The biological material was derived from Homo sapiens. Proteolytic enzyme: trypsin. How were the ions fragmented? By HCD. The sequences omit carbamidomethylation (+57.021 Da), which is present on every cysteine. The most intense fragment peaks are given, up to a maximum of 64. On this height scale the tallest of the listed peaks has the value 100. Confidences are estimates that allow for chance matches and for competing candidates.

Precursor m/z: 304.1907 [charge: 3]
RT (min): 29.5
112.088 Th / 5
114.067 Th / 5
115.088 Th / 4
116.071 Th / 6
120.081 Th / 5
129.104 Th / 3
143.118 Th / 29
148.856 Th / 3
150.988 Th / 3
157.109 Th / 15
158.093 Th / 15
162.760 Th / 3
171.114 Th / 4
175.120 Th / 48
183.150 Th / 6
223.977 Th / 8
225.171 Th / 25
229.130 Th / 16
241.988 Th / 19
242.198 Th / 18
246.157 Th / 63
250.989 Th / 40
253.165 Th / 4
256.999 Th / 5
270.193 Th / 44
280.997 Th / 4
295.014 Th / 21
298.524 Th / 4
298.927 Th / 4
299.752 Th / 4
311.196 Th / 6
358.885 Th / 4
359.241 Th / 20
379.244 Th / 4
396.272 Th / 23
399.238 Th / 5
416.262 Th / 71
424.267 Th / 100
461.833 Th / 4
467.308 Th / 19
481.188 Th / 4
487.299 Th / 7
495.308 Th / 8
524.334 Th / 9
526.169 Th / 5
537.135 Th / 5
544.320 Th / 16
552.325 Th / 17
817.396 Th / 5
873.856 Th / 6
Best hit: RLPGAGLAR
Confidence in the match: secure
PTMs: none
Elemental formula: C39H71N15O10
Error: -0.6 ppm
Explained intensity: 72%
Cleavages seen: 7 of 8
Precursor neutral mass: 909.550 Da
Order not shown by the fragments: R1-L2
Peak labels:
* 175.120 = y1
* 246.157 = y2
* 359.241 = y3
* 416.262 = y4
* 487.299 = y5
* 544.320 = y6
* 270.193 = b2
* 424.267 = b4
* 495.308 = b5
* 552.325 = b6
* 157.109 = y1-H2O
* 158.093 = y1-NH3
* 229.130 = y2-NH3
* 399.238 = y4-NH3
* 253.165 = b2-NH3
* 242.198 = a2
* 396.272 = a4
* 467.308 = a5
* 524.334 = a6
* 143.118 = int GL-CO
* 171.114 = int GL
* 112.088 = Imm-R-NH3